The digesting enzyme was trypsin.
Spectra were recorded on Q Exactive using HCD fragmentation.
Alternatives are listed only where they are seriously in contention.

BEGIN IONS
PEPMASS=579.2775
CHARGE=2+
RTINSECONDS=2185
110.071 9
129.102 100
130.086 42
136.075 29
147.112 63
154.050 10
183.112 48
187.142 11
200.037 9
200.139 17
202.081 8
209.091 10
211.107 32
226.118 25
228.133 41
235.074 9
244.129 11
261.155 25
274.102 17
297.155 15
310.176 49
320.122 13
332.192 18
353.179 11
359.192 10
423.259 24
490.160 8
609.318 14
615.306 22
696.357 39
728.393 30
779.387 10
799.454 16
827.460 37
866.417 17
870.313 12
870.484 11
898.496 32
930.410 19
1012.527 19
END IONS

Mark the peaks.
147.112 [y1] | 310.176 [y2] | 423.259 [y3] | 609.318 [y5] | 696.357 [y6] | 930.410 [y8] | 228.133 [b2] | 129.102 [y1-H2O] | 130.086 [y1-NH3] | 779.387 [y7-CH4SO] | 866.417 [y8-CH4SO] | 211.107 [b2-NH3] | 297.155 [b3-H2O] | 200.139 [a2] | 202.081 [internal-NS] | 235.074 [internal-SM[+15.9949]] | 274.102 [internal-SAD] | 136.075 [imm Y]

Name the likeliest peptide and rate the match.
LNSM[+15.9949]SADIYK
Certainty: 0.99
Also possible: none found

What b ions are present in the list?
b2.

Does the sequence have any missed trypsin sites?
The peptide contains none.